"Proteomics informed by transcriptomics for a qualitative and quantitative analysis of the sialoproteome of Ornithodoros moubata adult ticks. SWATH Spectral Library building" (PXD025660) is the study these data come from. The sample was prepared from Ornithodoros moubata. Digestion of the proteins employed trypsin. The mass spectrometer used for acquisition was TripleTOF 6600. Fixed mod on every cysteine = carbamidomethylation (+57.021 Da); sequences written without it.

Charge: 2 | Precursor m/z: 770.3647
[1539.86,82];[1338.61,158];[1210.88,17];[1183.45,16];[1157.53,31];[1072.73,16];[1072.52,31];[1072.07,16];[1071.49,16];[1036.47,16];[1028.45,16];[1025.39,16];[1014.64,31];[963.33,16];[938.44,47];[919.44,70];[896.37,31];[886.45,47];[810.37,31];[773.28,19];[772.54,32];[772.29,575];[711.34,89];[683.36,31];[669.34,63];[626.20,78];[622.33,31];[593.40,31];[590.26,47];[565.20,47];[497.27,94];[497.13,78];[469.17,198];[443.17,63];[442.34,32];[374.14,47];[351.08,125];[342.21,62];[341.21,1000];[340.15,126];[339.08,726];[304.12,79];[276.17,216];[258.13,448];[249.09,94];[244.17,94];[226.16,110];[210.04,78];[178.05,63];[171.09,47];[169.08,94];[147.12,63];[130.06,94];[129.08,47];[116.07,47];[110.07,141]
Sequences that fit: {"TTHEGGAGVQCTPPK": "high, 99%"}
Modifications: only the fixed ones
Theoretical neutral mass: 1538.7147 Da
Bond coverage: 9 of 14
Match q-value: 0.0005
Protein match: Superoxide dismutase (A0A1Z5L9G8)
Position in protein: 276-290
Species: Ornithodoros moubata
Neutral mass: 1538.715 Da
Fragment matches:
  110.07 immonium H
  147.12 y1
  226.16 y2-H2O
  244.17 y2
  340.15 b3
  341.21 y3
  342.21 y3 13C
  669.34 y13^2
  711.34 y14-NH3^2
  810.37 b9
  886.45 y8
  938.44 b10
  1071.49 y11